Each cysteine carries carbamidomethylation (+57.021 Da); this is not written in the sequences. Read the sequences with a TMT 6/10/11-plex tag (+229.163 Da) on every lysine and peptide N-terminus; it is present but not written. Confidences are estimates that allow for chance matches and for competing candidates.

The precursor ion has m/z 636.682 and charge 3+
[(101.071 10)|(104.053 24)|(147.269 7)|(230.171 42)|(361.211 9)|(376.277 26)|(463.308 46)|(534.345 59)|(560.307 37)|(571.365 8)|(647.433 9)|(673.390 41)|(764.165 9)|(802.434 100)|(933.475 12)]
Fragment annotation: 802.434 [b6], 534.345 [y3], 463.308 [y2], 230.171 [tag ion], 673.390 [b5], 560.307 [b4], 376.277 [y1], 104.053 [immonium M], 933.475 [b7], 101.071 [immonium Q], 361.211 [b1], 647.433 [y4]
Potential peptides:
  MAGALEMAQEIASK | confident
Chemical formula: C76[13C]8H144N18[15N]2O25S2
Bond coverage: 9 of 13
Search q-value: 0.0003
Precursor neutral mass: 1907.024 Da
Peptide ends: one end was not made by the enzyme

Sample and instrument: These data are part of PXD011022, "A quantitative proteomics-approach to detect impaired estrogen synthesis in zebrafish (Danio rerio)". The specimen is from Danio rerio. Conditions of this sample: material: liver; time: 21 days exposure. Proteins were digested with trypsin. Note that the instrument was Q Exactive.